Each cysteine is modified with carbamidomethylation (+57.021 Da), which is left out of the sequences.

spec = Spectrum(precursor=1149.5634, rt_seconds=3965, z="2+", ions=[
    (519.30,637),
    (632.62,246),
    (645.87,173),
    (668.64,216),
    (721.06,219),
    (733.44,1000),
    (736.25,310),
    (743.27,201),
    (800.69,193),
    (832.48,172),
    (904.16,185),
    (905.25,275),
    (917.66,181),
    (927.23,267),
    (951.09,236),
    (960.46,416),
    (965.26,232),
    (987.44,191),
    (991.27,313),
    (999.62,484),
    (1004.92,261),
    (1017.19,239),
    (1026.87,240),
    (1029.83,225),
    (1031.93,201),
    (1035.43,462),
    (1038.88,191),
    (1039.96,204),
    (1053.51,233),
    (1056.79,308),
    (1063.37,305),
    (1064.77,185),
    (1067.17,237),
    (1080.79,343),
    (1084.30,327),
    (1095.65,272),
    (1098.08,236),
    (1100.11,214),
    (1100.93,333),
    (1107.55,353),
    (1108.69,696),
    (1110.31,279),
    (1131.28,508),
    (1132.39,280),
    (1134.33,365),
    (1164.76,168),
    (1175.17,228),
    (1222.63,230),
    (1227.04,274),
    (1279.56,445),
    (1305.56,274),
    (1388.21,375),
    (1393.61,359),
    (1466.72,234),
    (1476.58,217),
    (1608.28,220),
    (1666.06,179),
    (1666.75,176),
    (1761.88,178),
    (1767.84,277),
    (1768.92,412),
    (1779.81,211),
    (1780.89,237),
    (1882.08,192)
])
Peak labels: 519.30 [y5]; 733.44 [y7]; 832.48 [y8]; 960.46 [y10]; 1107.55 [y11]; 1279.56 [y13]; 1393.61 [y14]; 1767.84 [y17]; 905.25 [b8]; 1134.33 [b10]; 1666.75 [b16]; 1779.81 [b17]; 1780.89 [b17+i]
Match: LCEGACTLNDGFGAVTIGSVEK - 90%
Modifications: only the fixed ones; Formula: C96H156N26O35S2; Calculated monoisotopic mass: 2297.0668 Da; Precursor error: +19.8 ppm; Intensity explained: 27%; Measured neutral mass: 2297.112 Da; Residues whose order the peaks leave open: L1-A5, C6-L8, G13-A14, G18-K22

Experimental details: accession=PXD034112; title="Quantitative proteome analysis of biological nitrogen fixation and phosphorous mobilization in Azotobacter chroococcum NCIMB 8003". Experimental condition: organism: Azotobacter chroococcum; strain: NCIMB 8003; material: cells. The enzyme used for digestion was trypsin. Note that the data were acquired on Orbitrap Fusion with CID fragmentation. Fragment tolerance: 0.5 m/z.